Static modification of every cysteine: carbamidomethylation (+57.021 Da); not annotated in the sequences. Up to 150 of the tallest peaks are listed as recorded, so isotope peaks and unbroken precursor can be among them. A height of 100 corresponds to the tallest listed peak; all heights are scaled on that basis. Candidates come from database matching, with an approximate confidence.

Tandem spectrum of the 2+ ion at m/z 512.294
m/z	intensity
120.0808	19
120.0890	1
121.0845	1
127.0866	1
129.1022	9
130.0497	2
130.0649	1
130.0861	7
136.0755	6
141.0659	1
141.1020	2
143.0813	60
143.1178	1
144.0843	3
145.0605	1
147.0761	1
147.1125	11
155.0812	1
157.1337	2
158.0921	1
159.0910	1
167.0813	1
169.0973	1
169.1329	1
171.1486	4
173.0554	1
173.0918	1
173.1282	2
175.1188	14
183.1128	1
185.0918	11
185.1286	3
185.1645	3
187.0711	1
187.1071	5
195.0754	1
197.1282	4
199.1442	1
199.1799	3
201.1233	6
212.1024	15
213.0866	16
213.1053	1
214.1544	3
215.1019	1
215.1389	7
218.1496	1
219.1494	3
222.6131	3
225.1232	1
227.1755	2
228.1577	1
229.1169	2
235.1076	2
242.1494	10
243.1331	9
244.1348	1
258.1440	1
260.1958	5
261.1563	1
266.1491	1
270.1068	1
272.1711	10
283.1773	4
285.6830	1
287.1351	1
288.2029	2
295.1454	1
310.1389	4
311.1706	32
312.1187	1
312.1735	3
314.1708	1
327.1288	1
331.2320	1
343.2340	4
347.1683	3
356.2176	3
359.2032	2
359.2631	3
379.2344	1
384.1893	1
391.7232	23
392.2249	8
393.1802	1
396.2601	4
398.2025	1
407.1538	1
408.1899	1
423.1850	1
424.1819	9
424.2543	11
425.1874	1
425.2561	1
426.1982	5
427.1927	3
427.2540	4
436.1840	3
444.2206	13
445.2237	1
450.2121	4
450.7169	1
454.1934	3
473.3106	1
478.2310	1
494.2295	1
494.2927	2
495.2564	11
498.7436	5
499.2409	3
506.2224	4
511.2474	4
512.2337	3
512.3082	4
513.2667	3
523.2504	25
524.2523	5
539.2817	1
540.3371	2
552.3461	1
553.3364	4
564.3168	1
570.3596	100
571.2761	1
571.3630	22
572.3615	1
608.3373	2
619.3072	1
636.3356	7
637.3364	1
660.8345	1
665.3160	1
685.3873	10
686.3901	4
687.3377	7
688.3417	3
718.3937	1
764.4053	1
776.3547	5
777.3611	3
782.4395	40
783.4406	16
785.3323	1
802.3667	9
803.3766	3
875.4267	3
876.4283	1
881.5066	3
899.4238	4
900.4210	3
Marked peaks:
147.1125	y1 +K
260.1958	y2 +I
359.2631	y3 +V
473.3106	y4 +N
570.3596	y5 +P
285.6830	y5++
685.3873	y6 +D
782.4395	y7 +P
391.7232	y7++
881.5066	y8 +V
143.0813	b1 +[Carbamyl]-V
242.1494	b2 +V
129.1022	y1-H2O
130.0861	y1-NH3
553.3364	y5-NH3
214.1544	a2
169.1329	internal VP-CO
185.0918	internal PD-CO
197.1282	internal VP
212.1024	internal PN
213.0866	internal PD
310.1389	internal PDP
311.1706	internal PNV
327.1288	internal DPN
424.1819	internal PDPN
424.2543	internal PNVI
426.1982	internal DPNV
523.2504	internal PDPNV
636.3356	internal PDPNVI
144.0843	b1 isotope
213.1053	internal PN isotope
312.1735	internal PNV isotope
392.2249	y7++ isotope
425.1874	internal PDPN isotope
425.2561	internal PNVI isotope
524.2523	internal PDPNV isotope
571.3630	y5 isotope
572.3615	y5 2nd isotope
637.3364	internal PDPNVI isotope
686.3901	y6 isotope
783.4406	y7 isotope
Ranked matches:
1. [Carbamyl]-VVPDPNVIK 0.99
Molecular formula: C46H78N12O14
Theoretical neutral mass: 1022.5760 Da
Observed mass: 1022.573 Da
Stretches of unproven order: none

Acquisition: organism=Homo sapiens. The sample: run type: fraction series; strain: HEK293; material: cells; dose: 250 µg peptide; fraction: 01. Peptides were generated by digestion with trypsin. Tandem mass spectra were obtained by HCD.